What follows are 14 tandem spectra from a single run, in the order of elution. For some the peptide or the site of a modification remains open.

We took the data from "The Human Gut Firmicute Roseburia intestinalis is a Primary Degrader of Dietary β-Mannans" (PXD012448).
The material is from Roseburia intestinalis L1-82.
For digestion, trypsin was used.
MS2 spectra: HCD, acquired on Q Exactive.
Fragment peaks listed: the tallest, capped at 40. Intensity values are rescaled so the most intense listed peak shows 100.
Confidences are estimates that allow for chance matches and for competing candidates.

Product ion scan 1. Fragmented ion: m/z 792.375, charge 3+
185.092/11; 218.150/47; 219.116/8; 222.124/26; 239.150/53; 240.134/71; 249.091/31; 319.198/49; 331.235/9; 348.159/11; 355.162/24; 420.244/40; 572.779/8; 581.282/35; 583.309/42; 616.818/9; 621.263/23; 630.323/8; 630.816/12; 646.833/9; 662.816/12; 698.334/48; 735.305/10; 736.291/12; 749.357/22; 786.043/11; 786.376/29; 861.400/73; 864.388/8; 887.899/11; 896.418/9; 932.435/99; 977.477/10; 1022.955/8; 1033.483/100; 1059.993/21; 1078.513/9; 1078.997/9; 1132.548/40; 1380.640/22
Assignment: QKDEHDKITM[Oxidation]VTAYDYTTAK selected as M+1, probability 55%; Q[Deamidated]KDEHDKITM[Oxidation]VTAYDYTTAK, probability 25%
The 1 Da shift has two readings: isotope or deamidation.
What each peak is for the leading candidate: y2 +AK (218.150) | y3 +T (319.198) | y4 +T (420.244) | y5 +Y (583.309) | y6 +D (698.334) | y7 +Y (861.400) | y8 +A (932.435) | y9 +T (1033.483) | y10 +V (1132.548) | y12 +TM[Oxidation] (1380.640) | y19(3+) (749.357) | b15(2+) (896.418) | b18(2+) +YTT (1078.997) | b2-18 (239.150) | b2-17 (240.134) | b3-17 (355.162) | b5-17 (621.263) | b6-18 (735.305) | b6-17 (736.291) | b7-17 (864.388) | b8-17 (977.477) | b9-17 (1078.513) | b11-17(2+) (662.816) | b15-17(2+) (887.899) | prec-18(3+) (786.043) | prec-17(3+) (786.376) | internal TM[Oxidation] (249.091) | internal TM[Oxidation]V (348.159)

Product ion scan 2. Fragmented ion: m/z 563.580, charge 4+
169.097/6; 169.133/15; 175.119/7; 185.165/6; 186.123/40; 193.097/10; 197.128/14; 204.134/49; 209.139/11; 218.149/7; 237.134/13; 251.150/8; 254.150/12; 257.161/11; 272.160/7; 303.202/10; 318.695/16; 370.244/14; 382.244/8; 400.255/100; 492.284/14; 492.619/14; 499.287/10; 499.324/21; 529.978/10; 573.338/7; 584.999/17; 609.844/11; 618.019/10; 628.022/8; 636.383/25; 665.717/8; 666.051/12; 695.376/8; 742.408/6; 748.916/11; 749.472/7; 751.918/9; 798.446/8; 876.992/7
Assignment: unidentified

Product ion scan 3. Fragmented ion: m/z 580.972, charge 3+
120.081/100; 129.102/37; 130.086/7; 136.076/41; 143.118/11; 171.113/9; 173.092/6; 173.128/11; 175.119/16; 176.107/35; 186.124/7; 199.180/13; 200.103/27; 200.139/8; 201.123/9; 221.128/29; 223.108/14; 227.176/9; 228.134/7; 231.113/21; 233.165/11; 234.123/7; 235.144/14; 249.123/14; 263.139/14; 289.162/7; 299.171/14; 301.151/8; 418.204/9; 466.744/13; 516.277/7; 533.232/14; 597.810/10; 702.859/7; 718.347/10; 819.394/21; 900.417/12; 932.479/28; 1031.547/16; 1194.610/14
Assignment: FTAQVYVLTK[Carbamidomethyl]DEGGR, probability 75%
What each peak is: y1 +R (175.119) | y3 +GG (289.162) | y4 +E (418.204) | y5 +D (533.232) | y6 +K[Carbamidomethyl] (718.347) | y7 +T (819.394) | y8 +L (932.479) | y8(2+) (466.744) | y9 +V (1031.547) | y9(2+) (516.277) | y10 +Y (1194.610) | y10(2+) (597.810) | b2 +FT (249.123) | y12-17(2+) (702.859) | b2-18 (231.113) | a2 (221.128) | internal TA (173.092) | internal AQ (200.103) | internal QV-28 (200.139) | internal QV (228.134) | internal VY-28 (235.144) | internal VY (263.139) | internal AQV (299.171) | internal K[Carbamidomethyl]D (301.151) | imm. F (120.081) | imm. Y (136.076)

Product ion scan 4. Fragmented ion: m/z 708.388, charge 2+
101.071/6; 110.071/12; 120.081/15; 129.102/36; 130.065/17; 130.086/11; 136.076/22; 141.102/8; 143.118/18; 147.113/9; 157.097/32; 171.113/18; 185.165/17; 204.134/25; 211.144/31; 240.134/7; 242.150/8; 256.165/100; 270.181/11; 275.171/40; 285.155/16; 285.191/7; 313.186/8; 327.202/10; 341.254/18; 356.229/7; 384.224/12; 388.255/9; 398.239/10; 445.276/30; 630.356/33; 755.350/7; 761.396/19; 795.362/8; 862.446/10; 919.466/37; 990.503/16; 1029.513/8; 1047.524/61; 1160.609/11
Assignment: unknown

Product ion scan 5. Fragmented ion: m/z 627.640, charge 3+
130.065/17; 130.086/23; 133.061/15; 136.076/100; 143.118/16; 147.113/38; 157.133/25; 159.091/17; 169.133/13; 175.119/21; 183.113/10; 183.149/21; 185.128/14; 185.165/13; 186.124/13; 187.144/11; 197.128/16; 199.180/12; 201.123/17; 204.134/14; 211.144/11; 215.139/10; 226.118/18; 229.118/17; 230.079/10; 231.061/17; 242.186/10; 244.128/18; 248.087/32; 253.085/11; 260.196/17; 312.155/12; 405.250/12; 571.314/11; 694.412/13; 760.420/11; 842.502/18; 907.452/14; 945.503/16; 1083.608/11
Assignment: KLYSWNNEEDKLIN[Deamidated]N, probability 65%
What each peak is: y1 +N (133.061) | y2 +N[Deamidated] (248.087) | b2 +KL (242.186) | b3 +Y (405.250) | y2-18 (230.079) | y2-17 (231.061) | imm. Y (136.076) | imm. W (159.091)

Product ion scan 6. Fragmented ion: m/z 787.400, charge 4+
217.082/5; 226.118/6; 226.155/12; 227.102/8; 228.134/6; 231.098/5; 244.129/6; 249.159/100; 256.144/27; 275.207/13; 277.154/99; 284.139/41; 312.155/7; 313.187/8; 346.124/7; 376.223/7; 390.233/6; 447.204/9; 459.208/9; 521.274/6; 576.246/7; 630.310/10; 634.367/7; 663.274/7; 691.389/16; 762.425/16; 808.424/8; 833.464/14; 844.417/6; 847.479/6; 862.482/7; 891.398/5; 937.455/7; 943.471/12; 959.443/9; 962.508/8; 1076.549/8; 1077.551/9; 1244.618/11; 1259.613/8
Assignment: LYVPWYESPKPEFTGM[Oxidation]TGTVNVLMN[Deamidated]KK, probability 85%
What each peak is: y2 +KK (275.207) | y3 +N[Deamidated] (390.233) | y4 +M (521.274) | y5 +L (634.367) | y7 +NV (847.479) | y22(2+) (1244.618) | b2 +LY (277.154) | b3 +V (376.223) | a2 (249.159) | internal ES (217.082) | internal PK (226.155) | internal PE (227.102) | internal N[Deamidated]K (244.129) | internal PW-28 (256.144) | internal PW (284.139) | internal SPK (313.187) | internal PWY (447.204) | internal PWYE (576.246) | internal PWYES (663.274)

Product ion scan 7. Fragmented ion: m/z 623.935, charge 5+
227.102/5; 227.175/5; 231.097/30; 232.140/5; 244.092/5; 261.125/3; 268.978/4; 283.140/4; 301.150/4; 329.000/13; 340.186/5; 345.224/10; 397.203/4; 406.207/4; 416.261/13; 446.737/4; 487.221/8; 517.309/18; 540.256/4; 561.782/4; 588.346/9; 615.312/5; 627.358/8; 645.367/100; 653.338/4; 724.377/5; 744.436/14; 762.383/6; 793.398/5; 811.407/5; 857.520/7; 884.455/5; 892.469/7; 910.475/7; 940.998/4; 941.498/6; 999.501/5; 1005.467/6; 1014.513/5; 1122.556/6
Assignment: TEPYAHALASVINEFKPEIM[Oxidation]LVGATAIGR selected as M+1, probability 80%; TEPYAHALASVINEYKPEIMLVGATAIGR selected as M+1, probability 5%
Different peptides fit this precursor.
What each peak is for the leading candidate: y2 +GR (232.140) | y3 +I (345.224) | y4 +A (416.261) | y5 +T (517.309) | y6 +A (588.346) | y7 +G (645.367) | y8 +V (744.436) | y9 +L (857.520) | b2 +TE (231.097) | b18(2+) (999.501) | y7-18 (627.358) | b11-18 (1122.556) | b11-18(2+) (561.782) | internal EP (227.102) | internal NE (244.092) | internal PY (261.125) | internal GATA (301.150) | internal PEI (340.186) | internal PEIM[Oxidation] (487.221) | internal PYAHA (540.256) | internal PYAHAL (653.338)

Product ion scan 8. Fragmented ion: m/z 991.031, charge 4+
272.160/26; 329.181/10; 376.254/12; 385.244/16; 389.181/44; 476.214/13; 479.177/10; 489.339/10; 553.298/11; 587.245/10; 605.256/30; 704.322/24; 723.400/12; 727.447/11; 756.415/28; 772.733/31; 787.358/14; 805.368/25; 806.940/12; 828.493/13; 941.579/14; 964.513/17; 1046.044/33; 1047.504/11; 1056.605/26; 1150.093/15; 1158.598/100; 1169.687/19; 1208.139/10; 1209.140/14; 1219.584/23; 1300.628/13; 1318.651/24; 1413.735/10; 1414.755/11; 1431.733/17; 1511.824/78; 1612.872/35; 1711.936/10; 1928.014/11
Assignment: GTIIGEGITFDDVLLVPQYSEVTPNMIDLTTHLTKK selected as M+2, probability 99%
What each peak is: y3 +TKK (376.254) | y4 +L (489.339) | y6 +TH (727.447) | y7 +T (828.493) | y8 +L (941.579) | y9 +D (1056.605) | y10 +I (1169.687) | y13 +PNM (1511.824) | y13(2+) (756.415) | y14 +T (1612.872) | y14(2+) (806.940) | y15 +V (1711.936) | y17 +SE (1928.014) | y17(2+) (964.513) | y18(2+) +Y (1046.044) | y20(2+) +PQ (1158.598) | y20(3+) (772.733) | y21(2+) +V (1208.139) | b3 +GTI (272.160) | b4 +I (385.244) | b12 (1219.584) | b13 +V (1318.651) | b14 +L (1431.733) | y20-17(2+) (1150.093) | b6-18 (553.298) | b8-18 (723.400) | b14-18 (1413.735) | internal PQY (389.181) | internal PQYS (476.214) | internal TFDD (479.177) | internal PQYSE (605.256) | internal PQYSEV (704.322)

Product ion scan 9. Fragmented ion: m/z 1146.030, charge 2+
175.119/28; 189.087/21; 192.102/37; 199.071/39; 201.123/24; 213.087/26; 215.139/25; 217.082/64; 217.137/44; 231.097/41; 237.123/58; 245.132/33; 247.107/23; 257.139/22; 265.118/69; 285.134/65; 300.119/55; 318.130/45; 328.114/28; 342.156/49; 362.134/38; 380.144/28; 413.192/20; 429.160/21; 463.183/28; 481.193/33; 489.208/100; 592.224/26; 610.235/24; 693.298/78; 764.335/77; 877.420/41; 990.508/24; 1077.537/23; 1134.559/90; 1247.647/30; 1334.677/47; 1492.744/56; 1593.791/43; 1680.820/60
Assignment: YTDTESTGTSLGSLLAGFHFDA selected as M+1, probability 99%
What each peak is: y4 (489.208) | y6 +GF (693.298) | y7 +A (764.335) | y8 +L (877.420) | y9 +L (990.508) | y10 +S (1077.537) | y11 +G (1134.559) | y12 +L (1247.647) | y13 +S (1334.677) | y15 +GT (1492.744) | y16 +T (1593.791) | y17 +S (1680.820) | b2 +YT (265.118) | b3 +D (380.144) | b4 +T (481.193) | b5 +E (610.235) | b2-18 (247.107) | b3-18 (362.134) | b4-18 (463.183) | b5-18 (592.224) | a2 (237.123) | internal ST (189.087) | internal TD-18 (199.071) | internal SL (201.123) | internal TE-18 (213.087) | internal TD (217.082) | internal TE (231.097) | internal FH-28 (257.139) | internal FH (285.134) | internal TDT-18 (300.119) | internal TDT (318.130) | internal GFH (342.156) | internal AGFH (413.192)

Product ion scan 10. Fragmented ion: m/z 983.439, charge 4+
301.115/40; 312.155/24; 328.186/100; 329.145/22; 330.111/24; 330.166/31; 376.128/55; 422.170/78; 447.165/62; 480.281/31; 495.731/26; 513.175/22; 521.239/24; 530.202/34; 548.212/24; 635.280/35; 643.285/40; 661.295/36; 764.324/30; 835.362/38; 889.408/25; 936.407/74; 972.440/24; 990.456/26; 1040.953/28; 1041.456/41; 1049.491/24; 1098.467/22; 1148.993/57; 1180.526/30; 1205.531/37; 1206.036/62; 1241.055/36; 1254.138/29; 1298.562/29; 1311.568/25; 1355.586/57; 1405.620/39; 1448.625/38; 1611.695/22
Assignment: M[Oxidation]NNATIIDTMVNDALTDAFNHYHMMITAENVC[Carbamidomethyl]DK selected as M+1, probability 95%
What each peak is: y3 +C[Carbamidomethyl]DK (422.170) | y4 +V (521.239) | y5 +N (635.280) | y6 +E (764.324) | y7 +A (835.362) | y8 +T (936.407) | y9 +I (1049.491) | y10 +M (1180.526) | y11 +M (1311.568) | y12 +H (1448.625) | y13 +Y (1611.695) | y17(2+) (1040.953) | y18(2+) +D (1098.467) | y19(2+) +T (1148.993) | y20(2+) +L (1205.531) | y21(2+) +A (1241.055) | y22(2+) +D (1298.562) | y23(2+) +N (1355.586) | b3 +M[Oxidation]NN (376.128) | b4 +A (447.165) | b5 +T (548.212) | b6 +I (661.295) | b8 +ID (889.408) | b9 +T (990.456) | b5-18 (530.202) | b6-18 (643.285) | b9-18 (972.440) | internal NDA (301.115) | internal IDT-18 (312.155) | internal VND (329.145) | internal IDT (330.166) | y17(2+)+i (1041.456) | y20(2+)+i (1206.036)

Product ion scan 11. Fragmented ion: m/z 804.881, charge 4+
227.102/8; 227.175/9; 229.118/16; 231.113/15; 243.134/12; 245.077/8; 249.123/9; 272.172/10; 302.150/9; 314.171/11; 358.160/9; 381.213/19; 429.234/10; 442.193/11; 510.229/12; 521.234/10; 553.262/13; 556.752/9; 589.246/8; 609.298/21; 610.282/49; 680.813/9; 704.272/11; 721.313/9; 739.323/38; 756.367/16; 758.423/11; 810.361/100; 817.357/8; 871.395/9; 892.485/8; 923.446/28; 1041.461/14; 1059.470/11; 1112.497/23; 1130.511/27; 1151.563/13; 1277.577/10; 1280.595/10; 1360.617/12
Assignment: DGSLHVFDTSAFTVN[Deamidated]GSSLEDLIAEGGDYAK, probability 85%
What each peak is: y3 +YAK (381.213) | y5 +GD (553.262) | y6 +G (610.282) | y7 +E (739.323) | y8 +A (810.361) | y9 +I (923.446) | y11 +DL (1151.563) | y12 +E (1280.595) | b5 (510.229) | b6 +V (609.298) | b7 +F (756.367) | b8 +D (871.395) | b10 +TS (1059.470) | b11 +A (1130.511) | b12 +F (1277.577) | y7-18 (721.313) | b10-18 (1041.461) | b10-18(2+) (521.234) | b11-18 (1112.497) | b11-18(2+) (556.752) | b13-18 (1360.617) | b13-18(2+) (680.813) | internal LI (227.175) | internal DL (229.118) | internal FT-18 (231.113) | internal LE (243.134) | internal ED (245.077) | internal FT (249.123) | internal IAE (314.171) | internal LED (358.160)

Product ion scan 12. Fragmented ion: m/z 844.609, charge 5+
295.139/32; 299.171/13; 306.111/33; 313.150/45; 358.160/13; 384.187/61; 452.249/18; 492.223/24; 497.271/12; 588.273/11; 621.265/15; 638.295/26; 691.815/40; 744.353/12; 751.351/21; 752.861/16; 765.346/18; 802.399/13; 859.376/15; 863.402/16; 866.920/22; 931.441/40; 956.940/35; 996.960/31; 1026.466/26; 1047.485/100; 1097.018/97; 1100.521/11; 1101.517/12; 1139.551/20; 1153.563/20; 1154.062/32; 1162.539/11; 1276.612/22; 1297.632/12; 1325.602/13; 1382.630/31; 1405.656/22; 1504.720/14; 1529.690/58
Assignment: M[Oxidation]SALDEIRETYGFPTNAIVTMEEVVEHLYNKEC[Carbamidomethyl]QGK selected as M+1, probability 98%
What each peak is: y4 (492.223) | y5 +E (621.265) | y7 +NK (863.402) | y8 +Y (1026.466) | y9 +L (1139.551) | y10 +H (1276.612) | y11 +E (1405.656) | y12 +V (1504.720) | y12(2+) (752.861) | y13(2+) +V (802.399) | y14(2+) +E (866.920) | y15(2+) +E (931.441) | y16(2+) +M (996.960) | y17(2+) +T (1047.485) | y18(2+) +V (1097.018) | y19(2+) +I (1153.563) | b3 +M[Oxidation]SA (306.111) | b10 (1162.539) | b11 +Y (1325.602) | b12 +G (1382.630) | b12(2+) (691.815) | b13 +F (1529.690) | b13(2+) (765.346) | b17(2+) (956.940) | y12-17(2+) (744.353) | internal PTN-18 (295.139) | internal NAI (299.171) | internal PTN (313.150) | internal LDE (358.160) | internal PTNA (384.187) | internal PTNAI (497.271) | y19(2+)+i (1154.062)

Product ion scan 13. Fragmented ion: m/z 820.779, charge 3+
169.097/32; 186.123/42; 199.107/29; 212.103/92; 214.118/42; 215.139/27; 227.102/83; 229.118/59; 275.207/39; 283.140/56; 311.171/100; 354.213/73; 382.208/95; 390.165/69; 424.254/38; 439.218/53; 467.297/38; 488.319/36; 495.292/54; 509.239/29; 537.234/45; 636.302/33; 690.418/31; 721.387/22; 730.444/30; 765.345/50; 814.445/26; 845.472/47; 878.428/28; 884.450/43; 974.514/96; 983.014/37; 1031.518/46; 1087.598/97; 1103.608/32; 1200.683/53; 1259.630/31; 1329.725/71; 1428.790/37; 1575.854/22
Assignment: APNVLPEYFVEIIEDELNVKK selected as M+1, probability 95%; PANVLPEYFVEIIEDELNVKK selected as M+1, probability 5%
The order of two neighbouring residues is in doubt.
What each peak is for the leading candidate: y2 +KK (275.207) | y4 +NV (488.319) | y6 +EL (730.444) | y7 +D (845.472) | y8 +E (974.514) | y9 +I (1087.598) | y10 +I (1200.683) | y11 +E (1329.725) | y12 +V (1428.790) | y13 +F (1575.854) | y16(2+) +PEY (983.014) | b2 +AP (169.097) | b3 +N (283.140) | b4 +V (382.208) | b5 +L (495.292) | b7 +PE (721.387) | b8 +Y (884.450) | b9 +F (1031.518) | b11 +VE (1259.630) | a4 (354.213) | a5 (467.297) | internal NV-28 (186.123) | internal PE-28 (199.107) | internal PN (212.103) | internal NV (214.118) | internal PE (227.102) | internal VE (229.118) | internal PNV (311.171) | internal PEY (390.165) | internal PNVL (424.254) | internal PEYF (537.234) | internal PEYFV (636.302) | internal PEYFVE (765.345)

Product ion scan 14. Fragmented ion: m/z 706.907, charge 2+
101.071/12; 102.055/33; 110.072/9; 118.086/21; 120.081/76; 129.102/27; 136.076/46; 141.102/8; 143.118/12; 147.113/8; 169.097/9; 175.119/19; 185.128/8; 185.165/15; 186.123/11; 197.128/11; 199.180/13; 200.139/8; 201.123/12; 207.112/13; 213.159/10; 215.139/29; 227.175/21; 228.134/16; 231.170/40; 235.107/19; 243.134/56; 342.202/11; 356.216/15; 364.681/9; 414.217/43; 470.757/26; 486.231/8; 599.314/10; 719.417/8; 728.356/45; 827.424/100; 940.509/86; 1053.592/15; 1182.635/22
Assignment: K[Carbamidomethyl]GDGALEVLLELV, probability 35%; [Carbamidomethyl]-KGDGALEVLLELV, probability 25%; KGD[Carbamidomethyl]GALEVLLELV, probability 10%
The fragments leave the site open.
What each peak is for the leading candidate: y1 +V (118.086) | y2 +L (231.170) | b5 (486.231) | b6 +L (599.314) | b7 +E (728.356) | b7(2+) (364.681) | b8 +V (827.424) | b8(2+) (414.217) | b9 +L (940.509) | b9(2+) (470.757) | b10 +L (1053.592) | b11 +E (1182.635) | y2-18 (213.159) | y3-18 (342.202) | internal AL (185.128) | internal LL-28 (199.180) | internal LE-28 (215.139) | internal LL (227.175) | internal LE (243.134) | internal LLE (356.216) | imm. E (102.055)